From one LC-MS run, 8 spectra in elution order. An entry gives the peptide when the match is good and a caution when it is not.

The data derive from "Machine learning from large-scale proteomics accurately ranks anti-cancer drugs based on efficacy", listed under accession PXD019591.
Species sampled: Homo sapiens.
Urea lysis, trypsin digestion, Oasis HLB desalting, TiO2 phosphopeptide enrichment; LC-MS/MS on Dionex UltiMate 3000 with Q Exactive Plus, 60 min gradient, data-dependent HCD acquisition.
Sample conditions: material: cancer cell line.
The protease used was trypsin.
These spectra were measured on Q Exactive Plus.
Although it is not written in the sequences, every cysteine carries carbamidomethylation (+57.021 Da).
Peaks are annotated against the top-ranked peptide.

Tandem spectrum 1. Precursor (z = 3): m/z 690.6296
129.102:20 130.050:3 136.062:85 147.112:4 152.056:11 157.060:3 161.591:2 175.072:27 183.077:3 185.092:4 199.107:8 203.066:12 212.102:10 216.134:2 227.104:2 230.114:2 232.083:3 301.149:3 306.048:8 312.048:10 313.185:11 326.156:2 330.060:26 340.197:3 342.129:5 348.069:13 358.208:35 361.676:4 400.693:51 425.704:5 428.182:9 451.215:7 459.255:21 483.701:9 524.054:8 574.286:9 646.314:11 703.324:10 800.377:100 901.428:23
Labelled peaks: y1 147.112, y3 358.208, y4 459.255, y5 574.286, y6 703.324, y7 800.377, y7(2+) 400.693, y8 901.428, y8(2+) 451.215, b2 203.066, y1-H2O 129.102, y3-H2O 340.197, a2 175.072, int(SP) 185.092, int(TP) 199.107, int(PN) 212.102, int(KS) 216.134, int(PE) 227.104, int(QT) 230.114, int(AQT) 301.149, int(PED) 342.129
Assignment: DSPS[Phospho]KSSAEAQTPEDTPNK picked at isotope +1 (0.90)

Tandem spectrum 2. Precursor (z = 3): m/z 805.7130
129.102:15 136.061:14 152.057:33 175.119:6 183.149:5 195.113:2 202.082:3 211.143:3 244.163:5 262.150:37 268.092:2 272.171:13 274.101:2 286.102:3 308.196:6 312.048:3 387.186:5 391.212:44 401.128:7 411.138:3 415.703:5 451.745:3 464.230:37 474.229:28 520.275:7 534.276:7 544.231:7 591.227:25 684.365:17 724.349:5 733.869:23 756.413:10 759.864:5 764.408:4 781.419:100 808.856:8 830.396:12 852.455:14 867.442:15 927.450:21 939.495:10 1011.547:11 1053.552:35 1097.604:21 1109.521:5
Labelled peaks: y1 175.119, y2 262.150, y4 474.229, y6 684.365, y7 781.419, y7(2+) 391.212, y8 852.455, y9 939.495, b3 411.138, b5-H2O 591.227, b11-H2O(2+) 544.231, b17-H2O(2+) 808.856, int(PI-CO) 183.149, int(PP) 195.113, int(SN) 202.082, int(PI) 211.143, int(PPI) 308.196, int(PPIPD) 520.275
Assignment: SRS[Phospho]PTPPSSAGLGSNSAPPIPDSR (0.55); alternatively S[Phospho]RSPTPPSSAGLGSNSAPPIPDSR (0.30)
Positional isomers that this scan does not fully resolve.

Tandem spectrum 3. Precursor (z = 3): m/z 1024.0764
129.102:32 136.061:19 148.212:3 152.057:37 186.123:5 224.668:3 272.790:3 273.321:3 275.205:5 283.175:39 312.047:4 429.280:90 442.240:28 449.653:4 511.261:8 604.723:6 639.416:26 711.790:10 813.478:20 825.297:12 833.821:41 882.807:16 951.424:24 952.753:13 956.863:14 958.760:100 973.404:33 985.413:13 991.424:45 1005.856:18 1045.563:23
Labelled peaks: y2 275.205, y4 429.280, y6 639.416, y8 813.478, y10 1045.563, b4 442.240, b10(2+) 604.723, y1-H2O 129.102, y17-H3PO4(2+) 951.424, b5-H3PO4 511.261, b9-H3PO4 973.404, b14-H3PO4(2+) 825.297, b15-H3PO4(2+) 882.807, p-H3PO4(3+) 991.424, int(GK) 186.123, int(PGK) 283.175
Assignment: GRLDS[Phospho]SEMDHS[Phospho]ENEDYTMSSPLPGKK (0.55); alternatively GRLDSS[Phospho]EMDHS[Phospho]ENEDYTMSSPLPGKK (0.30)
Positional isomers that this scan does not fully resolve.

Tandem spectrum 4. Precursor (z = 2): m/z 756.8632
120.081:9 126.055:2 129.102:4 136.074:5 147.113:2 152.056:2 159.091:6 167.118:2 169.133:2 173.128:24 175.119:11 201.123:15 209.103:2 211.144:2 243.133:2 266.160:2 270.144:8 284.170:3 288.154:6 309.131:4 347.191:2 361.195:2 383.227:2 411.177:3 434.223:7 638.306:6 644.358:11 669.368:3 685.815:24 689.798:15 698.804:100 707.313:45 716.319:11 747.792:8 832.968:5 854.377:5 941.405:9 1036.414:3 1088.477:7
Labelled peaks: y1 147.113, y3 347.191, y4 434.223, y6 644.358, b2 201.123, b3 288.154, y1-H2O 129.102, b3-H2O 270.144, b4-H2O 383.227, a2 173.128
Assignment: SLSLEATS[Phospho]PLSAEK (0.65); alternatively SLSLEAT[Phospho]SPLSAEK (0.20)
Positional isomers that this scan does not fully resolve.

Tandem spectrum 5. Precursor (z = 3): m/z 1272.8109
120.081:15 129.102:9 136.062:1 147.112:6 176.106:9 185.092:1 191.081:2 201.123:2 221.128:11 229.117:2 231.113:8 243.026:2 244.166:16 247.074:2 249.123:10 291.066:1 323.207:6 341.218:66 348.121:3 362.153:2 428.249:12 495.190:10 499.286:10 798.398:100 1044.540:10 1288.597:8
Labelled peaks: y1 147.112, y2 244.166, y3 341.218, y4 428.249, y5 499.286, y8 798.398, y10 1044.540, y12 1288.597, b2 249.123, b4 495.190, y1-H2O 129.102, y3-H2O 323.207, b2-H2O 231.113, b3-H2O 362.153, a2 221.128, int(PS) 185.092, int(DL-CO) 201.123, int(DL) 229.117, int(MD) 247.074, int(TMD) 348.121, immonium F 120.081
Assignment: FTMDLDS[Phospho]DEDFS[Phospho]DFDEKTDDEDFVPSDASPPK (0.35); alternatively FTMDLDS[Phospho]DEDFSDFDEKT[Phospho]DDEDFVPSDASPPK (0.25); alternatively FTMDLDSDEDFS[Phospho]DFDEKT[Phospho]DDEDFVPSDASPPK (0.20)
Positional isomers that this scan does not fully resolve.

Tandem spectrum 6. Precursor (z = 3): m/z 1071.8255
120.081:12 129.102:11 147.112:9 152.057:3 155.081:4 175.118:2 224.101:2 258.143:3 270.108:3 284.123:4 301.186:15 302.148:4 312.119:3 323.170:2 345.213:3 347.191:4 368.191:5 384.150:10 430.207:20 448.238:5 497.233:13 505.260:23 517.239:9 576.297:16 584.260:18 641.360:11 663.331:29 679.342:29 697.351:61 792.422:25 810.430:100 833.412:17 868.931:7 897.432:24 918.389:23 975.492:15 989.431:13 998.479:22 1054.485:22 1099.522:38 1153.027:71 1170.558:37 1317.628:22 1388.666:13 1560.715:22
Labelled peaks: y1 147.112, y3 347.191, y4 448.238, y5 505.260, y6 576.297, y7 663.331, y9 897.432, y10 998.479, y11 1099.522, y12 1170.558, y13 1317.628, y14 1388.666, y16 1560.715, y1-H2O 129.102, y2-H2O 258.143, b5-H3PO4 368.191, b6-H3PO4 497.233, b7-H3PO4 584.260, b8-H3PO4 697.351, b9-H3PO4 810.430, int(PG) 155.081, int(PGF) 302.148, int(PGFQ) 430.207, int(PGFQS) 517.239, immonium F 120.081
Assignment: LGGS[Phospho]AESLIPGFQSTQGDAFATTSFSAGTAEK (0.70); alternatively LGGSAES[Phospho]LIPGFQSTQGDAFATTSFSAGTAEK (0.25)
Positional isomers that this scan does not fully resolve.

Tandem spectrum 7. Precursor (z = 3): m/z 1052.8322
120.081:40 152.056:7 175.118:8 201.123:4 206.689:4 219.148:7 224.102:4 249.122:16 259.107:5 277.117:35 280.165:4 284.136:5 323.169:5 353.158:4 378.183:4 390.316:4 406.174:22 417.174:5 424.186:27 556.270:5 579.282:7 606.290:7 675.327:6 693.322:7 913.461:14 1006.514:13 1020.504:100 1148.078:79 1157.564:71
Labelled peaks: y1 175.118, y9 1020.504, y10 1157.564, y10(2+) 579.282, y16(2+) 913.461, y18(2+) 1006.514, y20(2+) 1148.078, b2 277.117, b3 424.186, b2-H2O 259.107, b3-H2O 406.174, b5-H2O 606.290, b6-H3PO4 693.322, a2 249.122, int(VT) 201.123, int(PW) 284.136, immonium F 120.081
Assignment: EFFVTS[Phospho]APWSVIDQQAIHPELNGATYR (0.55); alternatively EFFVT[Phospho]SAPWSVIDQQAIHPELNGATYR (0.35)
Positional isomers that this scan does not fully resolve.

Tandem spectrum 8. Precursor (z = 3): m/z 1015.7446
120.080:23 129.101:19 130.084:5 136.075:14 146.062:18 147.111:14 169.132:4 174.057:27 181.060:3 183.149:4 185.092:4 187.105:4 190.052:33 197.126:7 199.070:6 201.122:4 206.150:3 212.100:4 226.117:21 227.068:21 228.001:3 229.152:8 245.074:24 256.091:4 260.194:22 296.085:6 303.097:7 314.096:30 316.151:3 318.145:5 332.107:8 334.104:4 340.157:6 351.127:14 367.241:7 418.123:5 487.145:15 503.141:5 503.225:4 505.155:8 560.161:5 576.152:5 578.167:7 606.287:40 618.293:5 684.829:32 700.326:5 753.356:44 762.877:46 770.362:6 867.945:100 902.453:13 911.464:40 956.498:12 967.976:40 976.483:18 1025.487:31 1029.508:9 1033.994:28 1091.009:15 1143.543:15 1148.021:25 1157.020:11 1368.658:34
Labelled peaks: y1 147.111, y2 260.194, y5 606.287, y6 753.356, y8 1029.508, y9 1143.543, y11 1368.658, y11(2+) 684.829, y12(2+) 762.877, y14(2+) 867.945, b1 174.057, b2 303.097, b3 418.123, b4 505.155, y1-H2O 129.101, y1-NH3 130.084, y15-H3PO4(2+) 902.453, y16-H3PO4(2+) 967.976, y17-H3PO4(2+) 1025.487, y18-H3PO4(2+) 1091.009, b4-H2O 487.145, a1 146.062, int(PQ) 226.117, int(ED) 245.074, int(EDS-H2O) 314.096, int(EDS) 332.107, int(PQN) 340.157, int(PLR) 367.241, immonium F 120.080, immonium Y 136.075
Assignment: [Acetyl]-MEDSM[Oxidation]DMDMS[Phospho]PLRPQNYLFGCELK (0.85); alternatively [Acetyl]-MEDSMDM[Oxidation]DMS[Phospho]PLRPQNYLFGCELK (0.10)
Positional isomers that this scan does not fully resolve.